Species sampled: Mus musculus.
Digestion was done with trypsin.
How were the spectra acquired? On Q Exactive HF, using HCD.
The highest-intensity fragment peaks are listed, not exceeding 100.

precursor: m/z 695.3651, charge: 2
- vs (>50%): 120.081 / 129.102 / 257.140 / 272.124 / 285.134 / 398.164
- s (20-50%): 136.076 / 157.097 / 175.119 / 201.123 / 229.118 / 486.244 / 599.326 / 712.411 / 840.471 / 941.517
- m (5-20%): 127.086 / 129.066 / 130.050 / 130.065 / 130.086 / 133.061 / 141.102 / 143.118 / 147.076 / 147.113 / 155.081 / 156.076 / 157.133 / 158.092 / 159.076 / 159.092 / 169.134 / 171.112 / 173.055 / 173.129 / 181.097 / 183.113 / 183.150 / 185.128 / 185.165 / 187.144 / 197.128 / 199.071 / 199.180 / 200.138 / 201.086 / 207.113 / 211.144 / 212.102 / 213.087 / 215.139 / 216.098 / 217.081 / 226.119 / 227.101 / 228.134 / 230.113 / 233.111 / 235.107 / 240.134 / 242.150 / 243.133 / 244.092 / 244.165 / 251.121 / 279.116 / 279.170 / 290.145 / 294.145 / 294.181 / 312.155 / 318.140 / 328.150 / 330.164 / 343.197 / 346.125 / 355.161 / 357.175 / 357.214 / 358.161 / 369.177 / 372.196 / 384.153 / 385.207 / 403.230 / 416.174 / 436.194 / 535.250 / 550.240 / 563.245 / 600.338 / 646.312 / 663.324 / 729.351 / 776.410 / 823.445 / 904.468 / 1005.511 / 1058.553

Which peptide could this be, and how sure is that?
  GVDLTQLLNNM(+15.99)R 0.90

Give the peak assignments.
{"175.12": "y1", "436.19": "y3", "550.24": "y4", "663.32": "y5", "776.41": "y6", "904.47": "y7", "1005.51": "y8", "157.10": "b2", "272.12": "b3", "385.21": "b4", "158.09": "y1-17", "372.20": "y3-64", "486.24": "y4-64", "599.33": "y5-64", "712.41": "y6-64", "840.47": "y7-64", "941.52": "y8-64", "129.10": "a2", "357.21": "a4", "312.16": "DLT-18 internal", "330.16": "DLT internal", "343.20": "LTQ internal"}

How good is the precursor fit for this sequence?
m/z calculated: 695.3614. Resulting error: +5.4 ppm.

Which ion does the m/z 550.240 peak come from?
That's y4 at m/z 550.240, in other words the last 4 residues (NNMR), charge 1+.

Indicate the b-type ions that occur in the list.
b2, b3 and b4.